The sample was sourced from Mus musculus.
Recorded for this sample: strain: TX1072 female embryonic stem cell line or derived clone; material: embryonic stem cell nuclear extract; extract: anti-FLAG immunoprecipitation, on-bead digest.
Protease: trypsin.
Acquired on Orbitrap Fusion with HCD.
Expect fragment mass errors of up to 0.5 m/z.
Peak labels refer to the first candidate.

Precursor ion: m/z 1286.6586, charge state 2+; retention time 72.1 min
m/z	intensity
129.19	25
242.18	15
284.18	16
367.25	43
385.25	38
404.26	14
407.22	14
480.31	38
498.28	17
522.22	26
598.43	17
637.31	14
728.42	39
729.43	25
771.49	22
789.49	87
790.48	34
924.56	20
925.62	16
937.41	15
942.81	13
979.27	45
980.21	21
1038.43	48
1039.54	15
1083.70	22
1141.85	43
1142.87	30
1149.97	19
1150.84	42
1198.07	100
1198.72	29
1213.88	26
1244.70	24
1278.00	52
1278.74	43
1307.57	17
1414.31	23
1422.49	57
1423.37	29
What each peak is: 129.19 [y1-H2O], 284.18 [b3], 367.25 [b4-H2O], 385.25 [b4], 407.22 [y3], 480.31 [b5-H2O], 498.28 [b5], 522.22 [y4], 598.43 [a6], 637.31 [y5], 771.49 [b7-H2O], 789.49 [b7], 790.48 [b7 M+1], 937.41 [y7], 1038.43 [y8], 1039.54 [y8 M+1], 1083.70 [b19 2+], 1213.88 [b21 2+], 1278.00 [prec-H2O 2+], 1307.57 [y11]
Peptide: GILTLKYPIEHGIVTNWDDMEK - 99%
Theoretical neutral mass: 2571.3043 Da | Intensity explained: 47% | Bond coverage: 11 of 21 | Neutral mass: 2571.303 Da | Order not fixed by the main ion series: G1-L3, K6-Y7, P8-H11, G12-V14, N16-W17, M20-E21